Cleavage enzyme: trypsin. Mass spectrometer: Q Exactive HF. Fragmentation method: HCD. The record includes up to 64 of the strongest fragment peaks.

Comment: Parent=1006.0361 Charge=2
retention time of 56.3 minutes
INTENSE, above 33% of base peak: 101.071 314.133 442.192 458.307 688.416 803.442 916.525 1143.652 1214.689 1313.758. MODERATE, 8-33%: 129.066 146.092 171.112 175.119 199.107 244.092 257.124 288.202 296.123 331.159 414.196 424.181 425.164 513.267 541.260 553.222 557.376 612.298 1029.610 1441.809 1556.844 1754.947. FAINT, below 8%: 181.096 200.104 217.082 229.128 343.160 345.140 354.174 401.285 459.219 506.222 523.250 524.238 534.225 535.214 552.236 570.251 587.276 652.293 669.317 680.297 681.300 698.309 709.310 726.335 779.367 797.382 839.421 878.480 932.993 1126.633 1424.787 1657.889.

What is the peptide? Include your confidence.
GAQPTDQVANLLDMVGLIR, 99%

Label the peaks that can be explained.
101.071 = a2, 129.066 = b2, 171.112 = internal VA, 175.119 = y1, 181.096 = internal PT-H2O, 199.107 = internal PT, 200.104 = internal AQ, 217.082 = internal TD, 229.128 = a3, 244.092 = internal DQ, 257.124 = b3, 288.202 = y2, 296.123 = internal PTD-H2O, 314.133 = internal PTD, 343.160 = internal DQV, 345.140 = internal TDQ, 354.174 = b4, 401.285 = y3, 414.196 = internal DQVA, 442.192 = internal QPTD, 458.307 = y4, 541.260 = internal PTDQV, 552.236 = b6-H2O, 553.222 = b6-NH3, 557.376 = y5, 570.251 = b6, 612.298 = internal PTDQVA, 680.297 = b7-H2O, 688.416 = y6, 698.309 = b7, 779.367 = b8-H2O, 797.382 = b8, 803.442 = y7, 916.525 = y8, 932.993 = y17-H2O++, 1029.610 = y9, 1126.633 = y10-NH3, 1143.652 = y10, 1214.689 = y11, 1313.758 = y12, 1424.787 = y13-NH3, 1441.809 = y13, 1556.844 = y14, 1657.889 = y15, 1754.947 = y16

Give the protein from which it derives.
Uncharacterized protein (PCOR1329_LOCUS2833, A0ABN9PKG0, Prorocentrum cordatum), residues 189 to 207.